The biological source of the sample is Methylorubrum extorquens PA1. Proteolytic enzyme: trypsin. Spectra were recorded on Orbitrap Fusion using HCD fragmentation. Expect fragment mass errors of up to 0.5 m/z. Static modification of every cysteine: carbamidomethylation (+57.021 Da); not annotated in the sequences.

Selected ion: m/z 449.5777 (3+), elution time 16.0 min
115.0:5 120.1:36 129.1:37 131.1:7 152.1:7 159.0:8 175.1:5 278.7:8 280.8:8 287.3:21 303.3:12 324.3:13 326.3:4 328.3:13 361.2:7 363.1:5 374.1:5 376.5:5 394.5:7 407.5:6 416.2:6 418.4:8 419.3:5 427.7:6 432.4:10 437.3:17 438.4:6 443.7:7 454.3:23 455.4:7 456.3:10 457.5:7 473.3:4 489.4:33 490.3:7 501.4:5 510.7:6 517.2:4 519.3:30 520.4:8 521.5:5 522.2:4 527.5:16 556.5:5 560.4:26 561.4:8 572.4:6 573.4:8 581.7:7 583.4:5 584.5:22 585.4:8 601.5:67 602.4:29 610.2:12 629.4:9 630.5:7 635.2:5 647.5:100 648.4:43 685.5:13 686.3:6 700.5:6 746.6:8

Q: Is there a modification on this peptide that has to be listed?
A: No modifications to list.

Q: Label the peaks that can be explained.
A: y2 +RK 303.3; y3 +D 418.4; y4 +A 489.4; y5 +A 560.4; y5²⁺ 280.8; y6 +S 647.5; y6²⁺ 324.3; y7 +V 746.6; y12²⁺ 610.2; b5 454.3; b7 +FV 700.5; b8²⁺ +S 394.5; y1-H2O 129.1; y6-H2O 629.4; b5-NH3 437.3; b6-H2O 583.4; imm. F 120.1; b5+i 455.4; y4+i 490.3; y5+i 561.4; y6+i 648.4

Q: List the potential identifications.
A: KGPGNFVSAADRK
Reliability: 99%

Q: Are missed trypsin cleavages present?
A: Missed cleavage count: 2; located after K1 and R12.

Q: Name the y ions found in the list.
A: y2, y3, y4, y5, y6, y7 and y12.

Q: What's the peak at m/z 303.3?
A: It is y2 at m/z 303.3: the last 2 residues (RK), charge 1+.

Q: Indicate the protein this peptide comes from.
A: Inositol-1-monophosphatase (BK022_18435, A0A1S1P2W4), residues 36 to 48 (not unique: other genes encoding it, 1).